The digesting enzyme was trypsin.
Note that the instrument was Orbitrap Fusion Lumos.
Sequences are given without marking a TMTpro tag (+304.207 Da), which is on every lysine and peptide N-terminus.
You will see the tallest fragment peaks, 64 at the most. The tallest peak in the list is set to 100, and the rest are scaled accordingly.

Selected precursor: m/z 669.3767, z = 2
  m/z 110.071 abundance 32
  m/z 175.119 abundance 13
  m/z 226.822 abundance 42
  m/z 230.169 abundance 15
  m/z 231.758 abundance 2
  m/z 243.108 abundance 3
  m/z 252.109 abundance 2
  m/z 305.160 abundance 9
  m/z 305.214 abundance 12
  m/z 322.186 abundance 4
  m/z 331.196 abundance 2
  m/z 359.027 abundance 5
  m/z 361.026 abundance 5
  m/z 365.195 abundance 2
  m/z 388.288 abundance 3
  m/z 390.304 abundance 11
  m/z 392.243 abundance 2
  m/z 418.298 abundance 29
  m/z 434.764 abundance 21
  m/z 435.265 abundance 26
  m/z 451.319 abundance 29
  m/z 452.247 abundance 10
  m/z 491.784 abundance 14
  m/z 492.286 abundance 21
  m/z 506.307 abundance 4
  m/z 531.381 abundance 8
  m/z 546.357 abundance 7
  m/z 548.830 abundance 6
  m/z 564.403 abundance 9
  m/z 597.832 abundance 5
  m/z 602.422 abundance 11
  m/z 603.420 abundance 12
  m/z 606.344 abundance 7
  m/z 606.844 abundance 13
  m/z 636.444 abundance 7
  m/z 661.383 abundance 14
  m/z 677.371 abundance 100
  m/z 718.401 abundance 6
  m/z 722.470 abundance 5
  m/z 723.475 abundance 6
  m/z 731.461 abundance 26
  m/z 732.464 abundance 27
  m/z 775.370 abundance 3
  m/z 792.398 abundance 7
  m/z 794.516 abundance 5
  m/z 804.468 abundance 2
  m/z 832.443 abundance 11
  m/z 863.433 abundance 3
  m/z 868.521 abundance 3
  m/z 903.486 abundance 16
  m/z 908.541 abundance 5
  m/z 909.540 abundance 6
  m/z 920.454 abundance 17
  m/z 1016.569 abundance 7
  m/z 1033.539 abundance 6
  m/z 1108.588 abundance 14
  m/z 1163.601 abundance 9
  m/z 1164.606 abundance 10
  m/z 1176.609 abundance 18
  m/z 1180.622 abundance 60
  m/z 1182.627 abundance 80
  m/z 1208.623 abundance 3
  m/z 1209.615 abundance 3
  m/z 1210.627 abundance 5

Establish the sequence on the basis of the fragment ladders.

Precursor record: m/z 669.3767 | charge 2+ | neutral mass 1336.739 Da.

For the y series, read from the C-terminus and start from water plus a proton (19.018):
y1 175.119: +156.101 = R
y2 322.186: +147.067 = F
y4 506.307: +184.121 = maybe A + L/I; order not shown
y6 677.371: +171.064 = maybe G + N; order not shown
y7 792.398: +115.027 = D
y8 863.433: +71.035 = A
y9 920.454: +57.021 = G
Remainder from the last y ion to MH+: 417.29 = L/I with the terminal +304.21

Reading the b ions from the N-terminus, with a proton (1.007) as the start:
b1 418.298: +417.291 = L/I with the terminal +304.21
b? 546.357: +128.059 = maybe Q, or A + G; order not shown
b? 661.383: +115.026 = D
b? 718.401: +57.018 = G
b? 832.443: +114.042 = N
b? 903.486: +71.043 = A
b? 1016.569: +113.083 = L/I
Last b ion to MH+ minus water: 303.17 = maybe F + R; order not shown

LGADGNALFR matches; calculated mass 1336.742 Da. Caveat: nothing in these steps tells L from I.

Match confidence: almost certain
Explained peaks:
mz,ion
677.371,y6+
418.298,b1+
920.454,y9+
903.486,b7+
661.383,b4+
175.119,y1+
305.214,whole tag
390.304,a1+
832.443,b6+
305.160,y2-NH3+
792.398,y7+
1016.569,b8+
546.357,b3+
718.401,b5+
506.307,y4+
322.186,y2+
775.370,y7-NH3+
243.108,GNA internal
863.433,y8+
Probable second peptide in the scan: LLAEHNLDASAIK, 3+, precursor 668.40. Ions: y1+ 451.319, b2+ 531.381, y2+ 564.403, b3+ 602.422, y4+ 722.470, b4+ 731.461, b5+ 868.521, y6+ 908.541